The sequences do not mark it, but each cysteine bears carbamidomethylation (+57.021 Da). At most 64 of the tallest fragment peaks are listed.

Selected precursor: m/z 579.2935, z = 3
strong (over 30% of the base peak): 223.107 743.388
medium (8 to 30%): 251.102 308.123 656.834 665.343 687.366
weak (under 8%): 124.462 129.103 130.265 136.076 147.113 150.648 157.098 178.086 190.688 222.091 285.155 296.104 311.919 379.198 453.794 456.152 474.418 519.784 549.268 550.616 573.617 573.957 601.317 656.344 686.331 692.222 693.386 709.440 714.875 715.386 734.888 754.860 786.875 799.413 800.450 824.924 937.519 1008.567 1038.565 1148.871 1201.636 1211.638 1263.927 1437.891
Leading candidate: SYGVQYTHIPSK[Succinyl]QK
P(correct): 0.90
Modifications: succinylation on K12; Share of listed intensity explained: 81%; Bond coverage: 10 of 13; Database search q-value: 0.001; Protein match: 2-oxoglutarate dehydrogenase, mitochondrial (KGD1, P20967); Observed mass: 1734.859 Da; Termini: one end was not made by the enzyme; Residues the ladder does not order: P10-Q13
Peak assignments: 147.113 [y1]; 687.366 [y5]; 800.450 [y6]; 937.519 [y7]; 1038.565 [y8]; 519.784 [y8^2+]; 1201.636 [y9]; 601.317 [y9^2+]; 665.343 [y10^2+]; 714.875 [y11^2+]; 743.388 [y12^2+]; 824.924 [y13^2+]; 251.102 [b2]; 308.123 [b3]; 129.103 [y1-18]; 656.344 [y10-18^2+]; 656.834 [y10-17^2+]; 734.888 [y12-17^2+]; 786.875 [b13-17^2+]; 223.107 [a2]; 573.617 [precursor-17^3+]; 157.098 [internal GV]; 285.155 [internal GVQ]; 136.076 [imm Y]

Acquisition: The sample analysed here came from Saccharomyces cerevisiae. The study maps lysine succinylation of proteins in purified mitochondria of Saccharomyces cerevisiae. Mitoplasts from wild type and an LSC1 deletion strain (succinyl-CoA ligase subunit) were analysed in biological triplicates, with anti-succinyllysine enrichment and a protein background aliquot. Sample conditions: material: mitochondria (mitoplasts); genotype: wild type; extract: anti-succinyllysine enrichment. The protease used was trypsin. Run on LTQ Orbitrap Elite, fragmented with HCD.